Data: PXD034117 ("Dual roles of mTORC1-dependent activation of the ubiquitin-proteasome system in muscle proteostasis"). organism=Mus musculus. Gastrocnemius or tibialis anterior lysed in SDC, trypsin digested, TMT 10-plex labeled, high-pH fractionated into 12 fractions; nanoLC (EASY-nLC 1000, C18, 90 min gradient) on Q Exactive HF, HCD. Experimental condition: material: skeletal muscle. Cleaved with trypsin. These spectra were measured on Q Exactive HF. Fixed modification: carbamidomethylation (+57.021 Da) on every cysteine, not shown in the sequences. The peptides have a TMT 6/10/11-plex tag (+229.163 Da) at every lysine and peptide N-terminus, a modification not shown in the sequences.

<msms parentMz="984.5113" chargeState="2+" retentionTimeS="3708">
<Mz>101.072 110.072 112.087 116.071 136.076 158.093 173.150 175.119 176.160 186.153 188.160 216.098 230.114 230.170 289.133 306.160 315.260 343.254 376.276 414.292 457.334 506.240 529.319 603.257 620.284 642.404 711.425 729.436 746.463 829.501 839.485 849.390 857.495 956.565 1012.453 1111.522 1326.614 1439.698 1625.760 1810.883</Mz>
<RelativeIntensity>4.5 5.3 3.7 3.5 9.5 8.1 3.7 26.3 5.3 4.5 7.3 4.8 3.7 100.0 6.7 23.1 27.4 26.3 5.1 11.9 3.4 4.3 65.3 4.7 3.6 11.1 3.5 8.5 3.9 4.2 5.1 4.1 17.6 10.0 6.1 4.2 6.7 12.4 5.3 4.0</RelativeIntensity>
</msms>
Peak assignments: y1 175.119 | y2 306.160 | y4 506.240 | y5 620.284 | y7 849.390 | y8 1012.453 | y9 1111.522 | y11 1326.614 | y12 1439.698 | y14 1625.760 | b1 343.254 | b2 414.292 | b3 529.319 | b4 642.404 | b5 729.436 | b6 857.495 | b7 956.565 | y1-NH3 158.093 | y2-NH3 289.133 | y5-NH3 603.257 | b5-H2O 711.425 | b6-H2O 839.485 | a1 315.260 | a6 829.501 | internal SQ 216.098 | internal TQ 230.114 | Q immonium 101.072 | R-NH3 immonium 112.087 | Y immonium 136.076 | tag ion 230.170
Best candidate: IADISQVYTQNAEMR [99%]
Modified residues: only the fixed ones | Molecular formula: C81[13C]4H139N22[15N]O28S | Bond coverage: 12 of 14 | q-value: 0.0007 | Protein match: Proteasome subunit alpha type-6 (Psma6, Q9QUM9) | Location: 118-132 | Organism: Mus musculus | Measured neutral mass: 1967.008 Da | Stretches of unproven order: T9-Q10, A12-E13